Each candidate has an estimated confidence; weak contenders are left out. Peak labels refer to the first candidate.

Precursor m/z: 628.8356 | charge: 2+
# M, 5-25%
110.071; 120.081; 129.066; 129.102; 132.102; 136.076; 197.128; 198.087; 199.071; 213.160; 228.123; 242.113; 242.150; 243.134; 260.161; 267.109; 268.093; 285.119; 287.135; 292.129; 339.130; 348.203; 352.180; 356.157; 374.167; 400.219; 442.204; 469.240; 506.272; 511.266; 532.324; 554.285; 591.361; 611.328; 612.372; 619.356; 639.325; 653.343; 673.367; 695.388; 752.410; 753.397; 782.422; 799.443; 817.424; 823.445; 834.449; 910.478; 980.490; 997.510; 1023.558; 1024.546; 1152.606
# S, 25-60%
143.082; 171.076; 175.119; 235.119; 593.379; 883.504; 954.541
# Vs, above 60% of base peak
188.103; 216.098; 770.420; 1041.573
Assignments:
* 132.10 = y1
* 260.16 = y2
* 673.37 = y5
* 770.42 = y6
* 883.50 = y7
* 954.54 = y8
* 1041.57 = y9
* 216.10 = b2
* 374.17 = b4
* 834.45 = b8
* 997.51 = b9
* 242.15 = y2-H2O
* 243.13 = y2-NH3
* 753.40 = y6-NH3
* 1023.56 = y9-H2O
* 1024.55 = y9-NH3
* 198.09 = b2-H2O
* 199.07 = b2-NH3
* 285.12 = b3-H2O
* 356.16 = b4-H2O
* 469.24 = b5-H2O
* 352.18 = b7-H2O²⁺
* 817.42 = b8-NH3
* 980.49 = b9-NH3
* 554.29 = b10-H2O²⁺
* 188.10 = a2
* 235.12 = internal PH
* 292.13 = internal YQ
* 348.20 = internal LPH
* 511.27 = internal PHLY
* 639.33 = internal PHLYQ
* 110.07 = H immonium
* 136.08 = Y immonium
Proposed peptide: NTSALPHLYQI [99%]
Mods: none; Chemical formula: C57H89N15O17; Cleavages seen: 8 of 10; Source protein: Tyrosine-protein kinase Mer (MERTK, Q12866); Position in protein: 336-346; Neutral mass: 1255.657 Da

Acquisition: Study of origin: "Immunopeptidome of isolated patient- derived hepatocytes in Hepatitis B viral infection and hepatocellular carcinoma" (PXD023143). This one is from Homo sapiens. Was there a digestion step? No, the peptides were measured without protease treatment. Acquired on Orbitrap Fusion Lumos with HCD.